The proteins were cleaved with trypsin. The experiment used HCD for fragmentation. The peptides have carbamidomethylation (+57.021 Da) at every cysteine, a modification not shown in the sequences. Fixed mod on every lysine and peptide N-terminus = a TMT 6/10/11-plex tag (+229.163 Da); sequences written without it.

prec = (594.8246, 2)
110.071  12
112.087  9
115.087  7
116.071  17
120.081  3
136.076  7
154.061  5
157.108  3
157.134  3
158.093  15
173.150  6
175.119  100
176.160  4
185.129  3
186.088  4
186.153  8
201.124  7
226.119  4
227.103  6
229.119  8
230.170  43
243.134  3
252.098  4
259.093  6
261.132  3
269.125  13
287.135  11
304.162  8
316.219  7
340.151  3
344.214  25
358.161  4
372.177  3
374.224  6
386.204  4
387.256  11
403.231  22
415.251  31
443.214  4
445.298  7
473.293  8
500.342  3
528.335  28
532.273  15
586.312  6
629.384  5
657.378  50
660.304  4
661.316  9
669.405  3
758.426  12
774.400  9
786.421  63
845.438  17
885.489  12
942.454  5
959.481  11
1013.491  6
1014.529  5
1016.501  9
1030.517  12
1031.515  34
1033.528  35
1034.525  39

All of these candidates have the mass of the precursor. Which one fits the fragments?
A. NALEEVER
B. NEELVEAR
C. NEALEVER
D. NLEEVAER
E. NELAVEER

NALEEVER, option A. Count of matched b and y ions: 14 for A, 4 for B, 10 for C, 6 for D and 8 for E.

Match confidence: 99%
Fragment assignments:
mz,ion
112.09,imm R-NH3
157.11,y1-H2O
157.13,int(AL-CO)
158.09,y1-NH3
175.12,y1
185.13,int(AL)
201.12,int(EV-CO)
229.12,int(EV)
230.17,cleaved tag
243.13,int(LE)
259.09,int(EE)
287.14,y2-NH3
304.16,y2
316.22,a1
340.15,int(EEV-H2O)
344.21,b1
358.16,int(EEV)
372.18,int(LEE)
386.20,y3-NH3
387.26,a2
403.23,y3
415.25,b2
443.21,int(ALEE)
500.34,a3
528.34,b3
532.27,y4
586.31,prec-NH3^2+
629.38,a4
657.38,b4
661.32,y5
758.43,a5
774.40,y6
786.42,b5
845.44,y7
885.49,b6
1014.53,b7